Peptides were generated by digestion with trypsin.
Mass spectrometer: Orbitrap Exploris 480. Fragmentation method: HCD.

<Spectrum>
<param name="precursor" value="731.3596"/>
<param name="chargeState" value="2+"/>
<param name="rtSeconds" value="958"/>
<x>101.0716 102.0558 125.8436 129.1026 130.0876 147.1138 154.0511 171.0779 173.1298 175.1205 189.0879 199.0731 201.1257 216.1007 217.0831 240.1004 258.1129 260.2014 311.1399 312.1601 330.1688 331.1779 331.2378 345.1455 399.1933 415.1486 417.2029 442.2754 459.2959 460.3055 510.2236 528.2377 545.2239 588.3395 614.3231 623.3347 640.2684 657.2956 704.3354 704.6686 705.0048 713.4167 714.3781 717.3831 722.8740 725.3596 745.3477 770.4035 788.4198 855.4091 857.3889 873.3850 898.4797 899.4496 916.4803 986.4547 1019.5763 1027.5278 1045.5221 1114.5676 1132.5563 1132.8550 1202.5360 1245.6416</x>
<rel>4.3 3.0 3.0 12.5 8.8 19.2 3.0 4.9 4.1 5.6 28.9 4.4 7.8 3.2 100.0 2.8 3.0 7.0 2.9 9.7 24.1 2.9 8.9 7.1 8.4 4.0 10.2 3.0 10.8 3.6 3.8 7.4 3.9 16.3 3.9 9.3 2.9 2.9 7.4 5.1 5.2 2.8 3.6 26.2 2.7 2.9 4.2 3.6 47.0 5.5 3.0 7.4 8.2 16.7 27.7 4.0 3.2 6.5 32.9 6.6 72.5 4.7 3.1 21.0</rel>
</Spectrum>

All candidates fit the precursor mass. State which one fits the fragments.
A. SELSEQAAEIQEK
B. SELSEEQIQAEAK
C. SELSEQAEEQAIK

SELSEQAEEQAIK, labeled C. b and y ions with a match: 11 for A, 8 for B and 16 for C.

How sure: 0.99
Fragment matches: 147.1138 [y1], 260.2014 [y2], 331.2378 [y3], 459.2959 [y4], 588.3395 [y5], 717.3831 [y6], 788.4198 [y7], 916.4803 [y8], 1045.5221 [y9], 1132.5563 [y10], 1245.6416 [y11], 217.0831 [b2], 330.1688 [b3], 417.2029 [b4], 745.3477 [b7], 1202.5360 [b11], 129.1026 [y1-H2O], 130.0876 [y1-NH3], 770.4035 [y7-H2O], 899.4496 [y8-NH3], 614.3231 [y11-H2O++], 199.0731 [b2-H2O], 312.1601 [b3-H2O], 399.1933 [b4-H2O], 528.2377 [b5-H2O], 189.0879 [a2], 173.1298 [LS-CO internal], 201.1257 [LS internal], 240.1004 [EQ-H2O internal], 258.1129 [EQ internal], 345.1455 [SEQ internal], 101.0716 [imm. Q], 102.0558 [imm. E]